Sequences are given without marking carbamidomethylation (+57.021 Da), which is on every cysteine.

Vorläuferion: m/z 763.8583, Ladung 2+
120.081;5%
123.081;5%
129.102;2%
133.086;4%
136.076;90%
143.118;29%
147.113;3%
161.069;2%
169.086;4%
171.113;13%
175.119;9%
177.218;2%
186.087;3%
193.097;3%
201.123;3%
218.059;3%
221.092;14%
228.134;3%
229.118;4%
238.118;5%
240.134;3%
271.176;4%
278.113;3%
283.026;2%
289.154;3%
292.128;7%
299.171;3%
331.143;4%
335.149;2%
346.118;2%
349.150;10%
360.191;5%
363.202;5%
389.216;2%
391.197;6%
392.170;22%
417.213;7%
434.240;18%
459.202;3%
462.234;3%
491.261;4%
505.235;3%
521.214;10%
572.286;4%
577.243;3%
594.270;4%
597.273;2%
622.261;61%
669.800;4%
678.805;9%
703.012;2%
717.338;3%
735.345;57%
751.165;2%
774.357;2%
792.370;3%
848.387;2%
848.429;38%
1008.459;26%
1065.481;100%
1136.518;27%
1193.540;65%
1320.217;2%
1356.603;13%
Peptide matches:
1) GIYGAGCLITEGCR (99%)
Chemical formula: C63H103N19O21S2
Explained intensity: 87%
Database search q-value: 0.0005
Measured neutral mass: 1525.702 Da
Residues whose order the peaks leave open: G1-I2
Assigned peaks: 175.119 [y1], 335.149 [y2], 392.170 [y3], 521.214 [y4], 622.261 [y5], 735.345 [y6], 848.429 [y7], 1008.459 [y8], 1065.481 [y9], 1136.518 [y10], 1193.540 [y11], 597.273 [y11^2], 1356.603 [y12], 678.805 [y12^2], 171.113 [b2], 391.197 [b4], 462.234 [b5], 792.370 [b8], 717.338 [y6-H2O], 669.800 [y12-H2O^2], 774.357 [b8-H2O], 143.118 [a2], 363.202 [a4], 434.240 [a5], 186.087 [int(GAG)], 193.097 [int(YG-CO)], 218.059 [int(GC)], 221.092 [int(YG)], 292.128 [int(YGA)], 331.143 [int(GCL)], 346.118 [int(GAGC)], 349.150 [int(YGAG)], 136.076 [Imm-Y]

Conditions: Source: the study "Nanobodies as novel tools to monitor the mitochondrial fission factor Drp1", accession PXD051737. Sample origin: Homo sapiens. Sample conditions: strain: U2OS; material: cell lysate pull-down (bound fraction); extract: nanotrap immunoprecipitation. Protein digestion was performed with trypsin. Instrument: Q Exactive HF. Fragment m/z values are singly charged equivalents where a charge could be assigned, and as recorded otherwise.